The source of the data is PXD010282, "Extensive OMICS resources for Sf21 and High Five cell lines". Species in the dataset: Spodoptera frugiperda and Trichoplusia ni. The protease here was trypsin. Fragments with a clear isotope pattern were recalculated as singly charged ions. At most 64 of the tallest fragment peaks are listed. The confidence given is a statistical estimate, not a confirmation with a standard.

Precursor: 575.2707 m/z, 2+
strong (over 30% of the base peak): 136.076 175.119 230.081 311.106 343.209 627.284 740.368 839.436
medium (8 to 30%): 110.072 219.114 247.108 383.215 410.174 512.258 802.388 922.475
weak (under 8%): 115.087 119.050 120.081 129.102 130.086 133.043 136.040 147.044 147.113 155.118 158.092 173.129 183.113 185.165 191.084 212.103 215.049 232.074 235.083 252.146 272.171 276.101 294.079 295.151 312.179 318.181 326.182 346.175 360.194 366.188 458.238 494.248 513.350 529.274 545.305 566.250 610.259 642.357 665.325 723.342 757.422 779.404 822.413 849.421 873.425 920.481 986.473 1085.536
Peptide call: YM[Oxidation]VIDEAHR
Confidence in the match: 99%
Modified residues: oxidation on M2
Precursor error: -1.4 ppm
Matched intensity: 59%
Bond coverage: 8 of 8
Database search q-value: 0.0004
Marked peaks:
ion	m/z
y1 +R	175.119
y2 +H	312.179
y3 +A	383.215
y4 +E	512.258
y5 +D	627.284
y6 +I	740.368
y7 +V	839.436
y8 +M[Oxidation]	986.473
b2 +YM[Oxidation]	311.106
b3 +V	410.174
y1-NH3	158.092
y2-NH3	295.151
y3-NH3	366.188
y4-H2O	494.248
y5-NH3	610.259
y6-NH3	723.342
y7-NH3	822.413
y8-CH4SO	922.475
b2-CH4SO	247.108
b3-CH4SO	346.175
internal M[Oxidation]VI	360.194
imm(H)	110.072
imm(Y)	136.076